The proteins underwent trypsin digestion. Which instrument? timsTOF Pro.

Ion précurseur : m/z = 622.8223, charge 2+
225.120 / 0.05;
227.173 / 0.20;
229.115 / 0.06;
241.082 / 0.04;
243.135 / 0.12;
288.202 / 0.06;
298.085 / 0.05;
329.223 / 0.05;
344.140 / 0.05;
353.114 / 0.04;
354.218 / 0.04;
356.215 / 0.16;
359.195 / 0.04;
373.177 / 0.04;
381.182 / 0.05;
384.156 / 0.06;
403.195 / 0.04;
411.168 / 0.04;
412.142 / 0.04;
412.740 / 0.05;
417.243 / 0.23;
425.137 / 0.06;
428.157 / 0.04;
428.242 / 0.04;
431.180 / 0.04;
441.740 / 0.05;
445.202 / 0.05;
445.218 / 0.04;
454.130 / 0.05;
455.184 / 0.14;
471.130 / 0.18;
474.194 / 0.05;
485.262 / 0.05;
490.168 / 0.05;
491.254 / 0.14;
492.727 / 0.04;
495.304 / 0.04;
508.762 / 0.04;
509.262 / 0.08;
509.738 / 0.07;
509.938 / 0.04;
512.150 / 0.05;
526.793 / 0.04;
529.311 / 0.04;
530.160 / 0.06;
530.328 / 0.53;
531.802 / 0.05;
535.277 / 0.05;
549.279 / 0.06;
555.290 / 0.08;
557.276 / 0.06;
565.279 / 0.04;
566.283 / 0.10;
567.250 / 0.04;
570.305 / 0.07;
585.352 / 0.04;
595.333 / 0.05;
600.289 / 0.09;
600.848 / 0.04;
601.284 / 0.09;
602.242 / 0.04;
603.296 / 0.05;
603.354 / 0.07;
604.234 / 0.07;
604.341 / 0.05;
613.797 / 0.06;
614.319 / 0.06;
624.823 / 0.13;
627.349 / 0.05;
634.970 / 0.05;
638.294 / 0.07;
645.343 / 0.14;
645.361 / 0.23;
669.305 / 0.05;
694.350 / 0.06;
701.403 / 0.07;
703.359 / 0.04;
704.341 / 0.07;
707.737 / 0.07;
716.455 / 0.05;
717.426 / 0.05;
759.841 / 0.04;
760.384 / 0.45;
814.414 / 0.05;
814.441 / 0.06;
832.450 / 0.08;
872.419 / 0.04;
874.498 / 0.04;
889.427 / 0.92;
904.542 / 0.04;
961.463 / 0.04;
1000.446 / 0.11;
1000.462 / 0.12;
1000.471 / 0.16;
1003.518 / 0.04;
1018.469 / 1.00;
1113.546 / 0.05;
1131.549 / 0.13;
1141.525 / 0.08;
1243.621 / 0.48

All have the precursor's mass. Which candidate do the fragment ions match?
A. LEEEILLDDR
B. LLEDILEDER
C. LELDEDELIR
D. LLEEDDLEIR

D.

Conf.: very high
Ions assigned: b2 at 227.173 | internal LE at 243.135 | y2 at 288.202 | b3 at 356.215 | y3 at 417.243 | y7^2 at 445.218 | b4 at 485.262 | y8^2 at 509.738 | y4 at 530.328 | y9-18^2 at 557.276 | y9^2 at 566.283 | b5 at 600.289 | prec-17^2 at 614.319 | y5-18 at 627.349 | y5 at 645.361 | y6 at 760.384 | y7 at 889.427 | y8-18 at 1000.462 | y8 at 1018.469 | y9-18 at 1113.546 | y9 at 1131.549